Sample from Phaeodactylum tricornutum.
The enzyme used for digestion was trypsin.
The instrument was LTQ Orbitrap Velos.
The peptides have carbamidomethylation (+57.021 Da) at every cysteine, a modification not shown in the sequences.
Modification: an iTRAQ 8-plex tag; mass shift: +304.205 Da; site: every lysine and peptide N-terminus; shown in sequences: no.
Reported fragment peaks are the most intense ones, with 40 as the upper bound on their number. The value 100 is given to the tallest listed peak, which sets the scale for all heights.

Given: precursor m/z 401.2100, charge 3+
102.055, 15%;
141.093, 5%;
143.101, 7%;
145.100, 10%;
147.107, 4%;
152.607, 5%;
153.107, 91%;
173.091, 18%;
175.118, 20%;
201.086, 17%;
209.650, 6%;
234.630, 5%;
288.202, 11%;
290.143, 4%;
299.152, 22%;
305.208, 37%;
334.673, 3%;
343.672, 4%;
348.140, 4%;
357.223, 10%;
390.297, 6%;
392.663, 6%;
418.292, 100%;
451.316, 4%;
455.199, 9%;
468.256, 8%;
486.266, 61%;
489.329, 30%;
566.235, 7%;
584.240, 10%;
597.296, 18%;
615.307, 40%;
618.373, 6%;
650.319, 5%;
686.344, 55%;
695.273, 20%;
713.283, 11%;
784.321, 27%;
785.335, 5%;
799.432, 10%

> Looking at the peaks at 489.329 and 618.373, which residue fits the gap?
The gap comes to 129.044. The residue that fits is glutamate (E), residue mass 129.043.

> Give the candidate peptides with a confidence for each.
LAEES[Phospho]LR (confidence 99%)

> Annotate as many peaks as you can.
  175.118 y1
  288.202 y2
  455.199 y3
  584.240 y4
  713.283 y5
  784.321 y6
  392.663 y6^2+
  418.292 b1
  489.329 b2
  618.373 b3
  357.223 y3-H3PO4
  486.266 y4-H3PO4
  566.235 y4-H2O
  615.307 y5-H3PO4
  695.273 y5-H2O
  348.140 y5-H2O^2+
  686.344 y6-H3PO4
  343.672 y6-H3PO4^2+
  390.297 a1
  173.091 internal AE-CO
  201.086 internal AE
  102.055 imm E

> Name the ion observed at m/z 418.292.
Ion: b1. m/z: 418.292. Corresponds to the first residue (L), charge 1+.

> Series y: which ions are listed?
y1, y2, y3, y4, y5 and y6.

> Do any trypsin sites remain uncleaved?
There are none.

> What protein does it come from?
Uncharacterized protein (PTTT1_LOCUS2892, A0A8J9X0Y6), residues 124 to 130.